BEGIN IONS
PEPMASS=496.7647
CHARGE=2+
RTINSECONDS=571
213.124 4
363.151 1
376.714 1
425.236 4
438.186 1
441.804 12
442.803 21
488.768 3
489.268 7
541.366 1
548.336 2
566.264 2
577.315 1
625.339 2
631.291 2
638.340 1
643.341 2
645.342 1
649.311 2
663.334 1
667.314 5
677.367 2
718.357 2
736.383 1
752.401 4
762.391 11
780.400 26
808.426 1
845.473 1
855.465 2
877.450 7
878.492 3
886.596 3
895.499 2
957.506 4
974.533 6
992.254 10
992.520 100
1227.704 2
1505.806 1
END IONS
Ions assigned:
y2 213.124
y8 855.465
b5 566.264
b6 667.314
b7 780.400
b8 877.450
b6-18 649.311
b7-18 762.391
a7 752.401
p 992.520
Rank 1: HENGKTIPP
Match probability: 99%
Lower-ranked matches: none in contention
Modified residues: none | Intensity explained: 61% | Observed mass: 991.515 Da

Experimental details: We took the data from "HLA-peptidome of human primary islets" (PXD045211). Biological source: Homo sapiens. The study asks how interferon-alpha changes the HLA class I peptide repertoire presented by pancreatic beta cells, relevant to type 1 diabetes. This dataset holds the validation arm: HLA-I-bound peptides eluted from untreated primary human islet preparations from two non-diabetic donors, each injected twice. Islets lysed by bead beating in IGEPAL buffer; HLA-I complexes immunoprecipitated with W6/32 beads, peptides acid-eluted, 5 kDa filtered, C18 cleaned; nanoElute Aurora C18 60 min gradient on timsTOF SCP, DDA-PASEF. Recorded for this sample: material: pancreatic islets; clinical group: non-diabetic donor; treatment: none (untreated); extract: HLA class I-bound peptides (W6/32 immunoprecipitation). The experiment did not involve protease digestion of the sample. Mass spectrometer: timsTOF SCP.